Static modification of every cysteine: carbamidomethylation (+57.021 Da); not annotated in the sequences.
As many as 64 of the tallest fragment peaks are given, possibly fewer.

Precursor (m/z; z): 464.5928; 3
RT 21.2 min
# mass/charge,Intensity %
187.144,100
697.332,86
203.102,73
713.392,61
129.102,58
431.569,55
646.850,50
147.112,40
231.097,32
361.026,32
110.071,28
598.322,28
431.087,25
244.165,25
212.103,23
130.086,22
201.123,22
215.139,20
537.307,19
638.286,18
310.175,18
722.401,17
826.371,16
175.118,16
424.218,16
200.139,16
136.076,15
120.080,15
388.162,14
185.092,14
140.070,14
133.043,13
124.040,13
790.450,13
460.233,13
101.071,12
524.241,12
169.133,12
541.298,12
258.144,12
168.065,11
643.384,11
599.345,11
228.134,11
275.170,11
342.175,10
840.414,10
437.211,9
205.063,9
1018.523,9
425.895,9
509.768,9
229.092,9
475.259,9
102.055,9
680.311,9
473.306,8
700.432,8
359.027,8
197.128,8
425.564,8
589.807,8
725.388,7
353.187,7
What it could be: {"VPNLKDHDVVQK": 0.99}
PTMs: none
Formula: C61H102N18O19
Calculated mass: 1390.7569 Da
Share of listed intensity explained: 31%
Bond coverage: 9 of 11
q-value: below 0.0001
Precursor neutral mass: 1390.757 Da
Residues the ladder does not order: L4-K5, H7-D8
Annotated peaks:
Q immonium	101.071
H immonium	110.071
y1-18	129.102
y1-17	130.086
y1	147.112
a2	169.133
b2	197.128
y2-17	258.144
y2	275.170
y11^3	431.569
b8^2	460.233
y4	473.306
b9^2	509.768
y9^2	541.298
y10-17^2	589.807
y10^2	598.322
y11^2	646.850
y6	725.388
y7	840.414
b9	1018.523

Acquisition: Source organism: Nasonia vitripennis. Digestion protease: trypsin. The instrument used was Q Exactive HF.